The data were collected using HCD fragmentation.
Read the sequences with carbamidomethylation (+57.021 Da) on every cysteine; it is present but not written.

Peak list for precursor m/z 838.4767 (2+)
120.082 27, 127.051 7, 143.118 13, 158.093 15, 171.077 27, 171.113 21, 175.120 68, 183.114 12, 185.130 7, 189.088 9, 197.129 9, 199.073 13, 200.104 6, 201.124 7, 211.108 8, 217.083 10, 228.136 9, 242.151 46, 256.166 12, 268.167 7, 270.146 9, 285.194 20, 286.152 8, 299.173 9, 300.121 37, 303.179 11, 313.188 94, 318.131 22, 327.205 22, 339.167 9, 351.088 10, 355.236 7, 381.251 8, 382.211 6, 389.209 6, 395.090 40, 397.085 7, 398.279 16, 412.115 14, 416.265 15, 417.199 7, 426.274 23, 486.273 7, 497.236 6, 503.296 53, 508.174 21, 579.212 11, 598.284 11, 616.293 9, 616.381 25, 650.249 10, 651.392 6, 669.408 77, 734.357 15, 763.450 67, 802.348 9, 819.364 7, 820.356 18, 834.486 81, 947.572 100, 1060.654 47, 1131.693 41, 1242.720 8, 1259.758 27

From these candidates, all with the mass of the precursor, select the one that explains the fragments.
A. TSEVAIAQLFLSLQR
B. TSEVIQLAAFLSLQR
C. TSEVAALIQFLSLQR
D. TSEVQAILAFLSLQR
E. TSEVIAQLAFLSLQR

D

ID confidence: firm
Annotated peaks: 175.120 is y1 | 303.179 is y2 | 416.265 is y3 | 503.296 is y4 | 616.381 is y5 | 763.450 is y6 | 834.486 is y7 | 947.572 is y8 | 1060.654 is y9 | 1131.693 is y10 | 1259.758 is y11 | 189.088 is b2 | 318.131 is b3 | 417.199 is b4 | 616.293 is b6 | 158.093 is y1-NH3 | 286.152 is y2-NH3 | 486.273 is y4-NH3 | 1242.720 is y11-NH3 | 171.077 is b2-H2O | 300.121 is b3-H2O | 598.284 is b6-H2O | 183.114 is LS-H2O internal | 185.130 is AI internal | 199.073 is SE-H2O internal | 200.104 is QA internal | 201.124 is LS internal | 217.083 is SE internal | 228.136 is VQ internal | 242.151 is LQ internal | 299.173 is VQA internal | 313.188 is QAI internal | 426.274 is QAIL internal | 120.082 is F immonium